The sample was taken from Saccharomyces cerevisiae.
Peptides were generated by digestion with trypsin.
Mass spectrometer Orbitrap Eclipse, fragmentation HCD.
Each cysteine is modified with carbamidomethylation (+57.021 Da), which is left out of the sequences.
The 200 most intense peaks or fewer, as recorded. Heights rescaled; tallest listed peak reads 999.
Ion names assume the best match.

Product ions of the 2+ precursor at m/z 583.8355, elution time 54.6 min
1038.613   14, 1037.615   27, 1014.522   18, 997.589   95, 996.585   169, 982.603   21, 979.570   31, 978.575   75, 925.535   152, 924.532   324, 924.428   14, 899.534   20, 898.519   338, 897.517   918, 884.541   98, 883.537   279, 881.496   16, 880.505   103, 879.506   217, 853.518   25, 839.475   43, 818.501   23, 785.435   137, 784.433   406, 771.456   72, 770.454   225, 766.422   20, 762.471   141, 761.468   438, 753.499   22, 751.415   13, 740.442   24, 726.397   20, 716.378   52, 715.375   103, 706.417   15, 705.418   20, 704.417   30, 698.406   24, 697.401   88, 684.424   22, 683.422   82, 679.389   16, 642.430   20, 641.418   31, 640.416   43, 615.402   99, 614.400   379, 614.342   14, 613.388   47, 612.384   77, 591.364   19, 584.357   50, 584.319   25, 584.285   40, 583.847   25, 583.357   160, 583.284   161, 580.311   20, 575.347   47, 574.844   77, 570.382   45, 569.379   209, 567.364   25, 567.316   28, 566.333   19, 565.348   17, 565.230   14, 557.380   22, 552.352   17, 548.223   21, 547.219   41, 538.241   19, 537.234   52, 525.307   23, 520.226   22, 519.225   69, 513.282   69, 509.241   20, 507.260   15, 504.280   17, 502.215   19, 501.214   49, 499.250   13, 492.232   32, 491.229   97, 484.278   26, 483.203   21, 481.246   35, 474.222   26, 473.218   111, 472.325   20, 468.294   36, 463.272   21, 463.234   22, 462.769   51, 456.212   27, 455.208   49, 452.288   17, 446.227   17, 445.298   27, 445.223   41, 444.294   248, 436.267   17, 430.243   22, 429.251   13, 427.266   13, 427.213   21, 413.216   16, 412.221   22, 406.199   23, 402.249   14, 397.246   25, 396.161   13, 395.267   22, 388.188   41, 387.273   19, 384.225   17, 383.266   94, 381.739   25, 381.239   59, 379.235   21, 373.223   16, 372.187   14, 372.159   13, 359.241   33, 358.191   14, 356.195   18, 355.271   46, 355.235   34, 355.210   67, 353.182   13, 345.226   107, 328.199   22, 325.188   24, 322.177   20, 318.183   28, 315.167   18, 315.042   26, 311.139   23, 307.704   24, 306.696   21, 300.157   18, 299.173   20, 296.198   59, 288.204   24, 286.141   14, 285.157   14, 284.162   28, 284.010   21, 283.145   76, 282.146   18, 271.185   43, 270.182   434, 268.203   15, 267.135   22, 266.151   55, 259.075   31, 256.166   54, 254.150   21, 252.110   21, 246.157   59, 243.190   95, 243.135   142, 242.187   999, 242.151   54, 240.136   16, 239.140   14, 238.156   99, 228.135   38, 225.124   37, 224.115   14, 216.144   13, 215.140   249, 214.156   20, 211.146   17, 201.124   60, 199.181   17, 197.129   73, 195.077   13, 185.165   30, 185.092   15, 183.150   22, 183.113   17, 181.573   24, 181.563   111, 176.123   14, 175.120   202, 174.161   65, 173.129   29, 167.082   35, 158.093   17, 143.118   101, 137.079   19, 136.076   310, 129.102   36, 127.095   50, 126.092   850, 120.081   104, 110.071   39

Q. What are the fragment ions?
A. 175.120 = y1 +R | 345.226 = y2 +K(ac) | 444.294 = y3 +V | 614.400 = y4 +K(ac) | 307.704 = y4^2 | 761.468 = y5 +F | 381.239 = y5^2 | 924.532 = y6 +Y | 462.769 = y6^2 | 1037.615 = y7 +L | 243.135 = b2 +EL | 406.199 = b3 +Y | 158.093 = y1-NH3 | 328.199 = y2-NH3 | 427.266 = y3-NH3 | 225.124 = b2-H2O | 388.188 = b3-H2O | 353.182 = b5-H2O^2 | 215.140 = a2 | 481.246 = int YFK(ac) | 580.311 = int YFK(ac)V | 120.081 = immonium F | 126.092 = immonium K(ac)-NH3 | 136.076 = immonium Y | 143.118 = immonium K(ac) | 127.095 = immonium K(ac)-NH3 13C | 137.079 = immonium Y 13C | 176.123 = y1 13C | 216.144 = a2 13C | 381.739 = y5^2 13C | 445.298 = y3 13C | 463.272 = y6^2 13C | 615.402 = y4 13C | 762.471 = y5 13C | 925.535 = y6 13C | 1038.613 = y7 13C

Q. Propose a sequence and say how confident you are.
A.
1) ELYFK(ac)VK(ac)R 0.90

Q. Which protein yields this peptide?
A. Chromatin structure-remodeling complex protein RSC58 (RSC58, Q07979), residues 447 to 454.